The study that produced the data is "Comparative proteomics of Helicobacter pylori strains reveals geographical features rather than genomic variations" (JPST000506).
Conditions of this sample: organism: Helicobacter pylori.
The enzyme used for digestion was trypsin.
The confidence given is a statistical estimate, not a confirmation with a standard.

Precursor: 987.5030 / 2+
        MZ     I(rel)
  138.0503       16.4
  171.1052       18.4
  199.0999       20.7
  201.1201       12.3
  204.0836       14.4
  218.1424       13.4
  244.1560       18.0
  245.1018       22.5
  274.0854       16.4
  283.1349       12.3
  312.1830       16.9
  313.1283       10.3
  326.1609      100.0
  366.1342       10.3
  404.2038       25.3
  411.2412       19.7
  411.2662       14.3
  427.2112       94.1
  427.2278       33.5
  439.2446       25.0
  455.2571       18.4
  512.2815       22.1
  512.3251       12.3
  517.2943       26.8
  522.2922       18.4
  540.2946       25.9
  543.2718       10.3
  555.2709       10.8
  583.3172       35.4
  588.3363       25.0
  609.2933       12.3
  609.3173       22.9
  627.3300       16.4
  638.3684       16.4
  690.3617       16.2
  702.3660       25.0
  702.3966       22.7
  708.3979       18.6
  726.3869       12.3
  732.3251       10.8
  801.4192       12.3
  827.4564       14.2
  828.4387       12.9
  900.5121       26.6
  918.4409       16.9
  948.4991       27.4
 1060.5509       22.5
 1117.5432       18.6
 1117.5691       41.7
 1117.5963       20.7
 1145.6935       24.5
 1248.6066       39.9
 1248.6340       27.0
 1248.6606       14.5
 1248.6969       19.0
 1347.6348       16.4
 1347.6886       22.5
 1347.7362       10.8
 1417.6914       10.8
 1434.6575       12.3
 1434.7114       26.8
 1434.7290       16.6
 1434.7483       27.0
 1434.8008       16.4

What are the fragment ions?
201.1201 = y2-NH3, 427.2112 = b4, 517.2943 = y5, 522.2922 = b5-H2O, 540.2946 = b5, 588.3363 = y6, 609.3173 = b6-H2O, 627.3300 = b6, 702.3660 = y7, 708.3979 = b7-H2O, 900.5121 = y9, 1060.5509 = y10, 1117.5691 = y11, 1248.6066 = y12, 1347.6886 = y13, 1417.6914 = y14-NH3, 1434.7114 = y14

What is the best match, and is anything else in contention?
TPLDISVMGC[Carbamidomethyl]VVNALGEAK
Est. probability: 99%

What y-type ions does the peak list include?
y5, y6, y7, y9, y10, y11, y12, y13 and y14.

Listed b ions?
b4, b5 and b6.